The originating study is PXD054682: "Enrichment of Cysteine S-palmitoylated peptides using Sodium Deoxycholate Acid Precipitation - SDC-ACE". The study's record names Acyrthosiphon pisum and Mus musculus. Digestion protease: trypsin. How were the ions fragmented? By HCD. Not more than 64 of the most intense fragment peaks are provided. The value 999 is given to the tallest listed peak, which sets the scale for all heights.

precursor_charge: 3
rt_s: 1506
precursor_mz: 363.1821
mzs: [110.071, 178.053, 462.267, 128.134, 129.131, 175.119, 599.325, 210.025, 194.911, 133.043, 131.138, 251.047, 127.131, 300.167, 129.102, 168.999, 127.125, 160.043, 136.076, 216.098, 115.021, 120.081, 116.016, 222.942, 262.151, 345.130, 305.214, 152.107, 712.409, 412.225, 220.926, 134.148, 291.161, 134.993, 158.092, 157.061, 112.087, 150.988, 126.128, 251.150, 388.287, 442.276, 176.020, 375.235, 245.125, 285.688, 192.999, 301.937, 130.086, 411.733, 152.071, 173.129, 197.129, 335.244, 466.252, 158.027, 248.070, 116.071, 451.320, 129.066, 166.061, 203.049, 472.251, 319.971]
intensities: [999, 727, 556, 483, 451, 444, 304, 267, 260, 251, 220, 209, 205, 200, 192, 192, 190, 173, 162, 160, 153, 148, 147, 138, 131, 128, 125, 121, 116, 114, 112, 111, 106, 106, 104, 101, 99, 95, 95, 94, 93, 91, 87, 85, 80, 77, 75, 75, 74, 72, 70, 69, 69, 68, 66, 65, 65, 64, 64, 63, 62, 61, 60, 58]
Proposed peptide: C[Carbamidomethyl]SQLHSLSR [0.99]
Molecular formula: C43H74N16O15S | Precursor error: +0.4 ppm | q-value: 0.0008 | Measured neutral mass: 1086.524 Da
What each peak is:
Imm-H: 110.071
Imm-R-NH3: 112.087
a1: 133.043
y1-NH3: 158.092
y1: 175.119
y2-NH3: 245.125
b2: 248.070
y2: 262.151
y5-H2O++: 291.161
y5++: 300.167
y3: 375.235
y7-H2O++: 411.733
y7-NH3++: 412.225
y4: 462.267
y5: 599.325
y6: 712.409